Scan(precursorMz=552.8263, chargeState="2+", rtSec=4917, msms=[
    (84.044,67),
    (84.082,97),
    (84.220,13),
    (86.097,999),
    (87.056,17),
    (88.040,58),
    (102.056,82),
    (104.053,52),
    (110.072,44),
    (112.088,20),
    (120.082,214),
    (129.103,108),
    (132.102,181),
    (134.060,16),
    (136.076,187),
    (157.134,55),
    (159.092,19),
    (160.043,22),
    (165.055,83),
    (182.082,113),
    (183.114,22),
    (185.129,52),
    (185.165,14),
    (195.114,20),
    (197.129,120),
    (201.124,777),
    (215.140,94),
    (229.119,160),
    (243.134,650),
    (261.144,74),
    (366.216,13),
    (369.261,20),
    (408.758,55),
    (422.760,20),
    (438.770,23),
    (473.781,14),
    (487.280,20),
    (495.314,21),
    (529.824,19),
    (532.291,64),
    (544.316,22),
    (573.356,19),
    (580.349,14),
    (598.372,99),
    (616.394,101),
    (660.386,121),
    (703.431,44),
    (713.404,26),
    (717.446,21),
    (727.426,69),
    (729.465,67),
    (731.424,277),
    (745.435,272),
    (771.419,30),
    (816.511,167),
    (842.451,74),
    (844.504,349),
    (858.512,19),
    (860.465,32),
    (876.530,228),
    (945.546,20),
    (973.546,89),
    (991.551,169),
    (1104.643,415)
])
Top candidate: DLFRKALEL
Estimated probability: 0.99
Modifications: none
Theoretical neutral mass: 1103.6339 Da
Explained intensity: 74%
Cleavages seen: 8 of 8
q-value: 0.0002
Taxon: Homo sapiens
Order not shown by the fragments: none
Identified fragments: 84.044 -> Imm-E-H2O, 84.082 -> Imm-K-NH3, 86.097 -> Imm-L/I, 88.040 -> a1, 102.056 -> Imm-E, 112.088 -> Imm-R-NH3, 120.082 -> Imm-F, 132.102 -> y1, 157.134 -> internal AL-CO, 185.129 -> internal AL, 201.124 -> a2, 229.119 -> b2, 243.134 -> y2-H2O, 261.144 -> y2, 366.216 -> b6++, 422.760 -> b7++, 438.770 -> y7++, 487.280 -> b8++, 495.314 -> y8++, 532.291 -> b4, 544.316 -> prec-NH3++, 573.356 -> y5, 660.386 -> b5, 703.431 -> a6, 713.404 -> b6-H2O, 729.465 -> y6, 731.424 -> b6, 816.511 -> a7, 844.504 -> b7, 858.512 -> y7-H2O, 876.530 -> y7, 973.546 -> b8, 1104.643 -> prec

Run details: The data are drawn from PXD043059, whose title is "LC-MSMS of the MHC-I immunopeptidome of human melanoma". The biological source of the sample is Homo sapiens. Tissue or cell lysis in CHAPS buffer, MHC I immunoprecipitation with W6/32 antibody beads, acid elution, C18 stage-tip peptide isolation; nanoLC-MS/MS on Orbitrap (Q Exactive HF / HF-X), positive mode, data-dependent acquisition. Conditions of this sample: extract: MHC class I immunoprecipitated peptides. There was no protease digestion in this experiment.